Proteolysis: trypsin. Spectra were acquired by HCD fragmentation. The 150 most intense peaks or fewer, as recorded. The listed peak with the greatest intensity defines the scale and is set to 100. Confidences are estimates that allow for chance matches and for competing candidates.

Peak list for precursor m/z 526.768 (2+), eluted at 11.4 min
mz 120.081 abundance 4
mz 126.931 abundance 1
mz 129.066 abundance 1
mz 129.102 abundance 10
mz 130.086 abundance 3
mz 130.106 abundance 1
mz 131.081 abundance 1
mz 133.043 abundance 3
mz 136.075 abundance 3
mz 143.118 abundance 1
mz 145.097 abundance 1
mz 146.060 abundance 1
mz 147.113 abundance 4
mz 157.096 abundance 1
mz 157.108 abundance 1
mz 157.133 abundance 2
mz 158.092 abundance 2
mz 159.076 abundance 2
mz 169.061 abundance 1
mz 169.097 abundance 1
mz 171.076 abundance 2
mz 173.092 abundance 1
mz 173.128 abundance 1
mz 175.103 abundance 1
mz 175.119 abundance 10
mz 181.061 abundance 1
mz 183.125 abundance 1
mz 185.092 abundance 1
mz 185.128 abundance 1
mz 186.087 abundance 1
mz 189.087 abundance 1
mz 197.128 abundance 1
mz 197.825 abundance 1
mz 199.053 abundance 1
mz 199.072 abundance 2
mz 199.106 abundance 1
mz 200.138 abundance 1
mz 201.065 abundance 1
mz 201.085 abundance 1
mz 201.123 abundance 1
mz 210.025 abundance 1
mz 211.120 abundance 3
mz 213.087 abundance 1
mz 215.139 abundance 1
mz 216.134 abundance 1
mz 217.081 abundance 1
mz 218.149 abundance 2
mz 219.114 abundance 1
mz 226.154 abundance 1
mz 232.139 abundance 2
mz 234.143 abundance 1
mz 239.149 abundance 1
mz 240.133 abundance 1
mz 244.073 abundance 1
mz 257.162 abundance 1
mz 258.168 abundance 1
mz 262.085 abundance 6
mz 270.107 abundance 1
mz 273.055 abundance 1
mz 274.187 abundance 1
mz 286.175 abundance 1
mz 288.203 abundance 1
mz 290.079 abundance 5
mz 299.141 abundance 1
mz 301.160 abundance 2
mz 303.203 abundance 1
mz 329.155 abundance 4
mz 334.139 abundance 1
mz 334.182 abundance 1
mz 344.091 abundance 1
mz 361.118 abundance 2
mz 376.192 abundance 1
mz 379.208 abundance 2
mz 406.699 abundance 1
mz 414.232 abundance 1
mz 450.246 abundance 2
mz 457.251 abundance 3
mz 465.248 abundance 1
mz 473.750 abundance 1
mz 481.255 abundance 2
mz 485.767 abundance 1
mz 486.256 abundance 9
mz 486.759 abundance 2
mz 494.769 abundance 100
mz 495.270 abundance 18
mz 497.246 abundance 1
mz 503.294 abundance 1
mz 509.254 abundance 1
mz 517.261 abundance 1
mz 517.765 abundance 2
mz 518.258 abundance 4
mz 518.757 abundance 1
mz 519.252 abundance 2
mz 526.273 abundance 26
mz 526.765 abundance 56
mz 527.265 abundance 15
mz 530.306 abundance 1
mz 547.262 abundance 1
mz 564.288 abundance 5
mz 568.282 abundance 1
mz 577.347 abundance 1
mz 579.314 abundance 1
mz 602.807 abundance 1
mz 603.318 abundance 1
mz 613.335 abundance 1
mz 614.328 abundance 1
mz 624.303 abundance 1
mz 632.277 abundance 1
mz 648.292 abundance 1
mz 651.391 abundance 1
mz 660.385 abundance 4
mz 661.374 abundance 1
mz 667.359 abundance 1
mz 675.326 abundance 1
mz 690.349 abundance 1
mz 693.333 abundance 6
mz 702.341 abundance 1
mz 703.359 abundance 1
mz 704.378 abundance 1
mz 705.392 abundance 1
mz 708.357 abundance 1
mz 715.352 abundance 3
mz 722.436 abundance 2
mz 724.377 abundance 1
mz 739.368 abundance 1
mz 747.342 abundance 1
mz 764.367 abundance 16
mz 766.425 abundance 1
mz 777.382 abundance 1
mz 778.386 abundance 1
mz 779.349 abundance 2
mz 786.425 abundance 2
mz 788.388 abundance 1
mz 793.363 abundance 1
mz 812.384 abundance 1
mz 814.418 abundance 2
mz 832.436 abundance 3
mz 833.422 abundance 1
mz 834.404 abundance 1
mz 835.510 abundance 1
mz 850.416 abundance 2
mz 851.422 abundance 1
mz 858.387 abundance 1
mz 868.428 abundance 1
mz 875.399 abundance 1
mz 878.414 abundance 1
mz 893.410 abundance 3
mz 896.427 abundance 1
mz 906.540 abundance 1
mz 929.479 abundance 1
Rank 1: RGDM[+15.9949]VGFVR (confidence 0.90)
Modified residues: oxidation on M4
Monoisotopic mass: 1051.5233 Da
Matched intensity: 55%
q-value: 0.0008
Assignments:
imm(F)	120.08
y1-H2O	157.11
y1-NH3	158.09
y1	175.12
y2-NH3	257.16
y2-NH3 M+1	258.17
y2	274.19
a3	301.16
b3	329.16
precursor-CH4SO 2+	494.77
precursor-CH4SO 2+ M+1	495.27
precursor-H2O 2+	517.77
precursor-NH3 2+	518.26
precursor-NH3 2+ M+1	518.76
precursor 2+	526.77
precursor 2+ M+1	527.27
b6-CH4SO	568.28
y5	577.35
b6	632.28
y6-CH4SO	660.39
b7-CH4SO	715.35
y6	724.38
b7	779.35
b8-CH4SO	814.42
a8	850.42
a8 M+1	851.42
b8	878.41
y8	896.43
Likely interfering peptide: C[+57.0215]EAENAFGR [z=2] - y2 232.14, b2 290.08, b3 361.12, y3 379.21, y4 450.25, y5 564.29, y6 693.33, y7 764.37, y8 893.41